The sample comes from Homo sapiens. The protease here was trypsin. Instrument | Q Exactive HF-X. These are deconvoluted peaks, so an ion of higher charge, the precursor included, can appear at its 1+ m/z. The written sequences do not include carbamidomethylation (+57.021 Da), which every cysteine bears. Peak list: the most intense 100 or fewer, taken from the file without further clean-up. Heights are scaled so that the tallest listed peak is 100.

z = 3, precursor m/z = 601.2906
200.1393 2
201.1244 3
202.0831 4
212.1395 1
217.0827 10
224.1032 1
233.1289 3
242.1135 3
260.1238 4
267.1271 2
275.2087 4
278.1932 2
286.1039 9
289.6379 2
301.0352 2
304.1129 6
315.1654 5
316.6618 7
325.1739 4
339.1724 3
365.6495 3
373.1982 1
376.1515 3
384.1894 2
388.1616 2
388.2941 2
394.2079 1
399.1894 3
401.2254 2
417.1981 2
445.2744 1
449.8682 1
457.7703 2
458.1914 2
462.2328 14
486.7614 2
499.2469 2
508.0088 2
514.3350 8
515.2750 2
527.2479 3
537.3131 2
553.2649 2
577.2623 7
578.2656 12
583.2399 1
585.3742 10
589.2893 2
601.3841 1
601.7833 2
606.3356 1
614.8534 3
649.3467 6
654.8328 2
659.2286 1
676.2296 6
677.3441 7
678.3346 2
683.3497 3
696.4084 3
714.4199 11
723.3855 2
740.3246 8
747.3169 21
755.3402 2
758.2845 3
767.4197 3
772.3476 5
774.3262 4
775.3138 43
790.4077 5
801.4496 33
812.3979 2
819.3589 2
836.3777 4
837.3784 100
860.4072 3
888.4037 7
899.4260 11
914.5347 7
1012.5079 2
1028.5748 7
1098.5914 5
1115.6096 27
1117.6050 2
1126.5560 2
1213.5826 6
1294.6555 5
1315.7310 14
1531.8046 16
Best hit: TASESISNLSEAGS[+79.9663]IKK [almost certain, 99%]
Monoisotopic mass: 1800.8506 Da; Mass error: -0.4 ppm; Backbone bonds with an ion: 9 of 16; From protein: CAP-Gly domain-containing linker protein 1 (CLIP1, P30622); Protein's organism: Homo sapiens; Neutral mass: 1800.850 Da; Order taken from the database: T1-S3, E4-I6, A12-S14
Matched peaks: 242.1135 b3-H2O, 260.1238 b3, 275.2087 y2, 286.1039 internal-SES-H2O, 304.1129 internal-SES, 315.1654 internal-ISN, 388.2941 y3, 401.2254 y8-H3PO4++, 417.1981 internal-SESI, 457.7703 y9-H3PO4++, 458.1914 b5-H2O, 514.3350 y5-H3PO4, 585.3742 y6-H3PO4, 589.2893 b6, 614.8534 y12-H3PO4++, 654.8328 y12-H2O++, 683.3497 y6, 714.4199 y7-H3PO4, 772.3476 b8-H2O, 801.4496 y8-H3PO4, 812.3979 y7, 899.4260 y8, 914.5347 y9-H3PO4, 1012.5079 y9, 1028.5748 y10-H3PO4, 1115.6096 y11-H3PO4, 1126.5560 y10, 1213.5826 y11, 1315.7310 y13-H3PO4, 1531.8046 y15-H3PO4